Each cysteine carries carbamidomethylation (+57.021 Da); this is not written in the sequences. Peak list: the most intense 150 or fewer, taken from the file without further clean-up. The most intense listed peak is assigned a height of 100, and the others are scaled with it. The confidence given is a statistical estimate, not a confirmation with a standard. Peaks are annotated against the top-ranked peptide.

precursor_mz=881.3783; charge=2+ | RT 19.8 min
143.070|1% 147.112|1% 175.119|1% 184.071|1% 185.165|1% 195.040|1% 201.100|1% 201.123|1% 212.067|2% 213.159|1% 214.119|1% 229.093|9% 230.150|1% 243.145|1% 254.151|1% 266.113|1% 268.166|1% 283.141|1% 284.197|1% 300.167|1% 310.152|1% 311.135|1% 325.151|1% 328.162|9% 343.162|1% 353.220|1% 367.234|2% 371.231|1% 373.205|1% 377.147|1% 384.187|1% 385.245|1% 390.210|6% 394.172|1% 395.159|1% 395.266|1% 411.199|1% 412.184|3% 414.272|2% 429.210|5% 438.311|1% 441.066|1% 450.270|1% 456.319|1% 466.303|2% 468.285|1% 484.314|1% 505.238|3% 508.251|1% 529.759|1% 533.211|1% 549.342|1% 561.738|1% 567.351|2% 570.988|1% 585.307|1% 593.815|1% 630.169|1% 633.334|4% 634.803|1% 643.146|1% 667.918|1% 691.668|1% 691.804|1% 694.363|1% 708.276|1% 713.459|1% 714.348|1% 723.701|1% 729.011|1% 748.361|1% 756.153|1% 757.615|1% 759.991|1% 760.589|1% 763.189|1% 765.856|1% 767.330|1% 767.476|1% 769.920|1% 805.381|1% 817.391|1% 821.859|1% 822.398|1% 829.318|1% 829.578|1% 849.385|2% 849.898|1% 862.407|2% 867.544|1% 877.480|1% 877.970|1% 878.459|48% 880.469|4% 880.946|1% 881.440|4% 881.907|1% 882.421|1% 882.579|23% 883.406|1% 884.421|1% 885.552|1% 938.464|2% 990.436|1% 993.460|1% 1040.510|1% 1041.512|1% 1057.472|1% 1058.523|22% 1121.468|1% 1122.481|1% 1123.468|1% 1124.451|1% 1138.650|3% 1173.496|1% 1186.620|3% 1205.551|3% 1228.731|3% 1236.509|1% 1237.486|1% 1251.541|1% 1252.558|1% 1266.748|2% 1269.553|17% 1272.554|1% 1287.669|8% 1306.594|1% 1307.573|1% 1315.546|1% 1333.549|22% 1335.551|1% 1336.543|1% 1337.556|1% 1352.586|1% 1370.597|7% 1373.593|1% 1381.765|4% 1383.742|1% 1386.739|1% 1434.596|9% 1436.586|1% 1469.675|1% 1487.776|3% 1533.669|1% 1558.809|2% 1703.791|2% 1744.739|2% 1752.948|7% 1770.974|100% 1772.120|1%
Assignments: 147.112 (y1 +K), 585.307 (y4 +M[+15.9949]YK), 714.348 (y5 +E), 1121.468 (y8 +M[+15.9949]ME), 1333.549 (y10 +PD), 1434.596 (y11 +T), 1533.669 (y12 +V), 767.330 (y12^2), 229.093 (b2 +NN), 328.162 (b3 +V), 429.210 (b4 +T), 1057.472 (y8-CH4SO), 1269.553 (y10-CH4SO), 1315.546 (y10-H2O), 1370.597 (y11-CH4SO), 1469.675 (y12-CH4SO), 212.067 (b2-NH3), 310.152 (b3-H2O), 311.135 (b3-NH3), 411.199 (b4-H2O), 412.184 (b4-NH3), 508.251 (b5-H2O), 201.100 (a2), 300.167 (a3), 849.385 (precursor-CH4SO^2)
Call: NNVTPDM[+15.9949]MEEM[+15.9949]YKK 0.20; NNVTPDMM[+15.9949]EEM[+15.9949]YKK 0.20; NNVTPDM[+15.9949]M[+15.9949]EEMYKK 0.20; none of these 0.40
Positional isomers that this scan does not fully resolve.
Measured neutral mass: 1760.742 Da

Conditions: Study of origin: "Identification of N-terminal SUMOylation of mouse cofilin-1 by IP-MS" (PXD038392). The specimen is from Mus musculus. Recorded for this sample: strain: Neuro-2a; material: cells; time: 24 h post transfection; medium: DMEM high glucose with 10% FBS; extract: anti-cofilin-1 immunoprecipitate, trypsin digest. The proteins had been digested by trypsin. Instrument = Q Exactive HF.